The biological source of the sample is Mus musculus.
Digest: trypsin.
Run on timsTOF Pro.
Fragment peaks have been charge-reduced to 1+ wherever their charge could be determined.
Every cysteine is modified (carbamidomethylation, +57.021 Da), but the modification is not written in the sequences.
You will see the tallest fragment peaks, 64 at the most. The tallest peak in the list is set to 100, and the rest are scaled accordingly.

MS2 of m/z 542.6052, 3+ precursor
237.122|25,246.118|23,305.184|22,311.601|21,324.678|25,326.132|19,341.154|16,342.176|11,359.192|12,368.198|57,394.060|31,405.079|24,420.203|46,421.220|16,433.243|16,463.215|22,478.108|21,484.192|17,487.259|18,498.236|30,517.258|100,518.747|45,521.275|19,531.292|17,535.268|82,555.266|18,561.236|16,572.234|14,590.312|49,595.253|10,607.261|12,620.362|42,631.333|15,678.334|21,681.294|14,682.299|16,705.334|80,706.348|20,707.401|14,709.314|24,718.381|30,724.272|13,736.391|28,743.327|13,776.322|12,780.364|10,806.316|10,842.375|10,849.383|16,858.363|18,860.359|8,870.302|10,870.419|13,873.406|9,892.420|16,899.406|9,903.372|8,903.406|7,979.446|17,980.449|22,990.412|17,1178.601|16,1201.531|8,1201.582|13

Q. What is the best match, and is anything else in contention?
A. HRPGSISWDGLDTGK
Probability correct: 0.99

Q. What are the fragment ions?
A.
* 305.184 = y3
* 420.203 = y4
* 590.312 = y6
* 705.334 = y7
* 535.268 = b5
* 324.678 = b6++
* 368.198 = b7++
* 518.747 = b9++
* 873.406 = y8-H2O
* 517.258 = b5-H2O
* 631.333 = b6-NH3
* 359.192 = b7-H2O++

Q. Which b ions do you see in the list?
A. b5, b6, b7 and b9.